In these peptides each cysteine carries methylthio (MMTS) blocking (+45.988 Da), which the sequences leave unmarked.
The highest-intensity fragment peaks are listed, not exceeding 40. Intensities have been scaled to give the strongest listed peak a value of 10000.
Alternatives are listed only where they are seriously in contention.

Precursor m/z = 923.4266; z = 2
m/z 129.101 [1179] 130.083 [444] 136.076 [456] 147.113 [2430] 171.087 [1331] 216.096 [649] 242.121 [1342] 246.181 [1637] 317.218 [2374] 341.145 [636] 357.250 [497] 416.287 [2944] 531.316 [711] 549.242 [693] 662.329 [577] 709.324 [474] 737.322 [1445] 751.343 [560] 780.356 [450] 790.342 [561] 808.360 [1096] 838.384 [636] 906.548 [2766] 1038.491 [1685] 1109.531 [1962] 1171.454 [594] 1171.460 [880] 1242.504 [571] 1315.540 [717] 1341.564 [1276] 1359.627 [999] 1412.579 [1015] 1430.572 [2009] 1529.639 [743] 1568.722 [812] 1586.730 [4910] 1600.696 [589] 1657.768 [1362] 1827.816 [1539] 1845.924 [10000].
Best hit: STAPENHALSSACN[+0.9840]VAVK (0.99)
Mods: deamidation on N14; Theoretical neutral mass: 1844.8397 Da; Bonds covered: 11 of 17; Stretches of unproven order: S1-T2, P4-H7, L9-S10, A12-C13
Annotation: y1 (147.11); y2 (246.18); y3 (317.22); y4 (416.29); y5 (531.32); y7 (751.34); y8 (838.38); y10 (1038.49); y11 (1109.53); y15 (1586.73); y16 (1657.77); b7 (737.32); b8 (808.36); b13 (1315.54); b14 (1430.57); b15 (1529.64); y1-H2O (129.10); y15-H2O (1568.72); b8-H2O (790.34); a7 (709.32); internal PEN (341.15); internal PENHA (549.24); internal PENHAL (662.33)

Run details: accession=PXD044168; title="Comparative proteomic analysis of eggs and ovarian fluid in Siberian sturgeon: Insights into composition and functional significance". Sample: Acipenser baerii. The peptides come from proteins digested with trypsin. The instrument was Orbitrap Exploris 480.